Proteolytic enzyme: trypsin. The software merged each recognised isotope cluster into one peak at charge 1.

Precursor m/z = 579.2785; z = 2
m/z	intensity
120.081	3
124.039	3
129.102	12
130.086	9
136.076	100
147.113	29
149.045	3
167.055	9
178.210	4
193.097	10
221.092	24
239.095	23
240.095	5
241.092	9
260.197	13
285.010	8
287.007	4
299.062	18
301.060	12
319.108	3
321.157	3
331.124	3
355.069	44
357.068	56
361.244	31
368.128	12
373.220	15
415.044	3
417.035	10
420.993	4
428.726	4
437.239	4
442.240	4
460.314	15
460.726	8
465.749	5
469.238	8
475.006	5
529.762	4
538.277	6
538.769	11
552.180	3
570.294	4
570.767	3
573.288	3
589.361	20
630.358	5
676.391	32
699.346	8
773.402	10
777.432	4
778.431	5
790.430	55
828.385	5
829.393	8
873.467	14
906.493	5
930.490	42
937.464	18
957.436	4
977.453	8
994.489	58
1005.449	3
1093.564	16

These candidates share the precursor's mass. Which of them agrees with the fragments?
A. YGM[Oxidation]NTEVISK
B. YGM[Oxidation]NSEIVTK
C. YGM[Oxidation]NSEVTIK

C, i.e. YGM[Oxidation]NSEVTIK.

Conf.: near certain
Annotated peaks: 147.113 = y(1); 260.197 = y(2); 361.244 = y(3); 460.314 = y(4); 589.361 = y(5); 676.391 = y(6); 790.430 = y(7); 937.464 = y(8); 469.238 = y(8)(2+); 994.489 = y(9); 221.092 = b(2); 368.128 = b(3); 129.102 = y(1)-18; 130.086 = y(1)-17; 773.402 = y(7)-17; 873.467 = y(8)-64; 437.239 = y(8)-64(2+); 460.726 = y(8)-17(2+); 930.490 = y(9)-64; 977.453 = y(9)-17; 552.180 = b(5)-17; 193.097 = a(2); 570.767 = parent-17(2+); 319.108 = int GM[Oxidation]N; 331.124 = int NSE; 136.076 = imm(Y)